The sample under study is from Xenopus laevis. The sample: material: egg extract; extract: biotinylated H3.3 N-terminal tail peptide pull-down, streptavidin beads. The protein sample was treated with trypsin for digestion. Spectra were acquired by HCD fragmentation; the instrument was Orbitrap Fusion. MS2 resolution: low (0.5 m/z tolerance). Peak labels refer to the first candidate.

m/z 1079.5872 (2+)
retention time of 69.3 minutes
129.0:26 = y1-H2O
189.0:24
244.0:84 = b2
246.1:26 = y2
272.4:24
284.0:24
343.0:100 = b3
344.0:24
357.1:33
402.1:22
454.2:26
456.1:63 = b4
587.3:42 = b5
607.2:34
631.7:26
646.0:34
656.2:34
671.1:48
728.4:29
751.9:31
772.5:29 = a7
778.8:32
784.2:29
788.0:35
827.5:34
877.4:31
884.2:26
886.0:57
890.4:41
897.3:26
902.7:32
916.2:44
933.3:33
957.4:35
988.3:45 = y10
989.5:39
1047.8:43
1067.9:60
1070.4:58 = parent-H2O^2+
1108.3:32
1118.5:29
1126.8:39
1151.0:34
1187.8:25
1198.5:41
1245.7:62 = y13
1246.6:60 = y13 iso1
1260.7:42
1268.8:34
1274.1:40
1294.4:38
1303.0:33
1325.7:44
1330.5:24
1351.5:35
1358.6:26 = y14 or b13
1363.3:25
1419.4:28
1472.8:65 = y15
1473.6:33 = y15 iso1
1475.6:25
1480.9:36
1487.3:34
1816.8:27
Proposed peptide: NEVLMVNIGSLSTGGRVNAVK (confidence 0.90)
Modified residues: none
Elemental formula: C91H160N28O30S
Theoretical neutral mass: 2157.1576 Da
Precursor mass error: +1.0 ppm
Share of listed intensity explained: 30%
Bond coverage: 8 of 20
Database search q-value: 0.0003
Residues the ladder does not order: N1-E2, N7-I8, G9-L11, S12-A19, V20-K21